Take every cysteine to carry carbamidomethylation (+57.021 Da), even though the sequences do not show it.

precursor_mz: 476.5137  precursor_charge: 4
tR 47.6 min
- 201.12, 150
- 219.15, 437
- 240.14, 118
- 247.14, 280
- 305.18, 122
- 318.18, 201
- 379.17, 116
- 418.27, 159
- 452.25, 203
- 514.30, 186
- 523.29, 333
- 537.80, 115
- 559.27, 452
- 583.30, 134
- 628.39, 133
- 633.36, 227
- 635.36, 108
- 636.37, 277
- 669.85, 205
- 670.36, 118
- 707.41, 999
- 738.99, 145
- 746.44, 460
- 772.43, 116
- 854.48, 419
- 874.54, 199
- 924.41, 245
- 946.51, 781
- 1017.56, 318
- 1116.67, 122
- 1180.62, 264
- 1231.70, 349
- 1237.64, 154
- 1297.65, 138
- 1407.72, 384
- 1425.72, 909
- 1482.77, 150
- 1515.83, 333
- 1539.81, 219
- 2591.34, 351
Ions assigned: 201.12 is y4-NH3(2+), 418.27 is y4, 559.27 is b6, 633.36 is y6, 670.36 is b13-H2O(2+), 746.44 is y7, 874.54 is y8, 1116.67 is y10, 1231.70 is y11, 1515.83 is y14
First choice: GAMKGNIDLEKLSQGLTK
Confidence: probable
Mods: none; Mass error: +0.7 ppm; Intensity explained: 23%; Backbone bonds with an ion: 8 of 17; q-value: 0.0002; Precursor neutral mass: 1902.026 Da

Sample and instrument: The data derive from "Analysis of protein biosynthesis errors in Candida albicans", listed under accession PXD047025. This one is from Candida albicans. Sample details: strain: T0; genotype: wild type; material: cells; medium: YPD; time: exponential phase (OD 1.0-1.5). Protein digestion was performed with trypsin. Measured on Q Exactive.